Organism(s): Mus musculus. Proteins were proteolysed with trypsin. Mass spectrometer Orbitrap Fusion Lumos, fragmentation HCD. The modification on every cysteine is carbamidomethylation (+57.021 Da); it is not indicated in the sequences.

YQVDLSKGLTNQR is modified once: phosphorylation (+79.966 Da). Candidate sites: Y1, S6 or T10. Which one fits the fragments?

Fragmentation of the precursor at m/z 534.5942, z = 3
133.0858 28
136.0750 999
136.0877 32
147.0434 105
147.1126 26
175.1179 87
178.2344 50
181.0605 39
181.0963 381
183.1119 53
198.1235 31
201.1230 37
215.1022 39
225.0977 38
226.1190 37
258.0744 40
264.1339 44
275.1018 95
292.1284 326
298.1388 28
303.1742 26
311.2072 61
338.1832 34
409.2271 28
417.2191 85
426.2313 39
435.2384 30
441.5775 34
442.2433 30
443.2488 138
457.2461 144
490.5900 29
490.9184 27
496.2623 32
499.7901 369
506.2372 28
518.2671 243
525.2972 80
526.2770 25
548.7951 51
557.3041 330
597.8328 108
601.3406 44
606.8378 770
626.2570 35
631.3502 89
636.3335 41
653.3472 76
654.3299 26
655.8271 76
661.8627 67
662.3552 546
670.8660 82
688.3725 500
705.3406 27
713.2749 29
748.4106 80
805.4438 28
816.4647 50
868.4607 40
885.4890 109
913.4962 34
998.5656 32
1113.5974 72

S6 carries the modification: YQVDLS(+79.97)KGLTNQR. Fits S6, not T10: y4 at 518.2671, y5 at 631.3502 and y6 at 688.3725. Localization to S6 is in line with b2 at 292.1284 and y11++ at 655.8271; localization to Y1 is not.

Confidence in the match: 0.99
Assignments:
mz,ion
175.1179,y1
303.1742,y2
417.2191,y3
518.2671,y4
631.3502,y5
688.3725,y6
816.4647,y7
655.8271,y11++
292.1284,b2
885.4890,y8-H3PO4
443.2488,y8-H3PO4++
998.5656,y9-H3PO4
499.7901,y9-H3PO4++
1113.5974,y10-H3PO4
557.3041,y10-H3PO4++
606.8378,y11-H3PO4++
670.8660,y12-H3PO4++
275.1018,b2-NH3
264.1339,a2
215.1022,int. VD
136.0750,imm(Y)